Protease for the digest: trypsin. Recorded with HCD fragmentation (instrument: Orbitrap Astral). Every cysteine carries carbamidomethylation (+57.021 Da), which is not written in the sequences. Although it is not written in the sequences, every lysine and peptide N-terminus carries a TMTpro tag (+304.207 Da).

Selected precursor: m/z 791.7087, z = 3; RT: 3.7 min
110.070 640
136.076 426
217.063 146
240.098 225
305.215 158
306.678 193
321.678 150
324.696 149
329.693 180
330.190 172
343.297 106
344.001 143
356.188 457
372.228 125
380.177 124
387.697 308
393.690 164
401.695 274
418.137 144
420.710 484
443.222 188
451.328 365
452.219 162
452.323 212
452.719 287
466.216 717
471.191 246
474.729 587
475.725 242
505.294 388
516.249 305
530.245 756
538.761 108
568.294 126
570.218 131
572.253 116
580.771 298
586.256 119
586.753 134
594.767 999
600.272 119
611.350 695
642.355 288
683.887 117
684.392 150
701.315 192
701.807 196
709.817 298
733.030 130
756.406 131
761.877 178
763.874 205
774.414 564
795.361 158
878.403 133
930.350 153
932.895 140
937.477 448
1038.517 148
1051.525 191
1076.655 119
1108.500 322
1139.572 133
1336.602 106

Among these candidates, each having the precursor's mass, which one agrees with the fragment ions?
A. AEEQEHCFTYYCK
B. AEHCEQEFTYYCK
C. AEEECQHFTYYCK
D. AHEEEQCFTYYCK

Choice B (AEHCEQEFTYYCK). Compare the matched b and y ions: 7 for A, 11 for B, 7 for C and 8 for D.

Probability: 0.99
Ion assignments:
594.767	b7++
530.245	b6++
466.216	b5++
611.350	y2
110.070	imm H
774.414	y3
937.477	y4
136.076	imm Y
505.294	b2
709.817	b9-H2O++
642.355	b3
401.695	b4++
305.215	whole tag
321.678	b3++
1038.517	y5
418.137	int CEQ
586.753	b7-NH3++ M+1
756.406	y3-H2O
586.256	b7-NH3++